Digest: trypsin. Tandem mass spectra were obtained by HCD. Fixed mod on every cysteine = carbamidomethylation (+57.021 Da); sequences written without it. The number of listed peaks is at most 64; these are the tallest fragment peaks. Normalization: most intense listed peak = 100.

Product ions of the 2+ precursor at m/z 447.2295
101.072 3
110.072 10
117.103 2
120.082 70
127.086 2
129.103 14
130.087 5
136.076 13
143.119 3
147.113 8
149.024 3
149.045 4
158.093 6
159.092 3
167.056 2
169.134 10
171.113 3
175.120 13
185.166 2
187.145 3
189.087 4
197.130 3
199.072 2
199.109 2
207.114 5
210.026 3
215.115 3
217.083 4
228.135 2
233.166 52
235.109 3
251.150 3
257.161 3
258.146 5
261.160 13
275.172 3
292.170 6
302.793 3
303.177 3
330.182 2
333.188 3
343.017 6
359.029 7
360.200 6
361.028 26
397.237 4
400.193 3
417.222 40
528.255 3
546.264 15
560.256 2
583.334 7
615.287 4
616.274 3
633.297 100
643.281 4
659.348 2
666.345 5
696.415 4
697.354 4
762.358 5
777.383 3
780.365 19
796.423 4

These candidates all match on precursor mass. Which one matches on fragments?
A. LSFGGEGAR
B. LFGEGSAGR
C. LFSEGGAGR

C = LFSEGGAGR. Number of matched b and y ions: 4 for A, 5 for B and 8 for C.

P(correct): 99%
Ions assigned: 120.082 (immonium F), 158.093 (y_1-NH3+), 175.120 (y_1+), 189.087 (SE-CO internal), 199.072 (SE-H2O internal), 207.114 (FS-CO internal), 215.115 (y_2-NH3+), 217.083 (SE internal), 233.166 (a_2+), 235.109 (FS internal), 261.160 (b_2+), 303.177 (y_3+), 330.182 (b_3-H2O+), 360.200 (y_4+), 400.193 (y_5-NH3+), 417.222 (y_5+), 528.255 (y_6-H2O+), 546.264 (y_6+), 615.287 (y_7-H2O+), 616.274 (y_7-NH3+), 633.297 (y_7+), 762.358 (y_8-H2O+), 780.365 (y_8+)